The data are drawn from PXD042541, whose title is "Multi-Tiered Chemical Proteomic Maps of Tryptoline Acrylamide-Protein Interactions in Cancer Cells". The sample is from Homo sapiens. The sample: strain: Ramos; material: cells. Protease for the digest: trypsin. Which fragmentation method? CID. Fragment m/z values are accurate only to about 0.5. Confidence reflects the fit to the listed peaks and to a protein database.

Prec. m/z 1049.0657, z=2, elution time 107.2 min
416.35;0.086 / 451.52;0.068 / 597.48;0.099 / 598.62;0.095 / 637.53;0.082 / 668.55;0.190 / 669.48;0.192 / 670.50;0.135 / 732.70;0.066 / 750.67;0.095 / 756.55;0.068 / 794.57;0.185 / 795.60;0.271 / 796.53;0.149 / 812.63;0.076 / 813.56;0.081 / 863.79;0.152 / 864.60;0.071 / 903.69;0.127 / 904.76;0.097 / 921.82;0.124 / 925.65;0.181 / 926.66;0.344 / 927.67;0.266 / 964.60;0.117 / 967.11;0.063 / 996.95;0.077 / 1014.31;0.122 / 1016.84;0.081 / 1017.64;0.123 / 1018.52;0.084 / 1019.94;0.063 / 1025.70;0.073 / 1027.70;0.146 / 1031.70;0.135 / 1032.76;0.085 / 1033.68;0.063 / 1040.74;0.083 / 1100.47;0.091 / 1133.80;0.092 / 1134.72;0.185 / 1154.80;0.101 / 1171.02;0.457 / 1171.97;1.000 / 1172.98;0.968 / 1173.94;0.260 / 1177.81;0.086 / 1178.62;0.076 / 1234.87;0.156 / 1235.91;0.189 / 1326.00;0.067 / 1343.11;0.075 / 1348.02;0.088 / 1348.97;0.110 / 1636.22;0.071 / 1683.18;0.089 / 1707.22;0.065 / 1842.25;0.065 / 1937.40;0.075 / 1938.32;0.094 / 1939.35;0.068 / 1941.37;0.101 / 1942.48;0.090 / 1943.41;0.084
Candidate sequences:
1. (+304.21)-SASSLITTEMLQDIQR	probable
Mass error: +2.9 ppm
Share of listed intensity explained: 13%
Bonds covered: 7 of 15
Organism: Homo sapiens
Neutral mass: 2096.117 Da
Order not fixed by the main ion series: S1-S4, T8-E9, L11-D13, I14-R16
Labelled peaks:
1234.87 y(10)
863.79 b(6)
903.69 y(7)
964.60 b(7)
750.67 b(5)
1133.80 y(9)
1348.02 y(11)
416.35 y(3)
637.53 b(4)
864.60 b(6) M+1
1326.00 b(10)
732.70 b(5)-H2O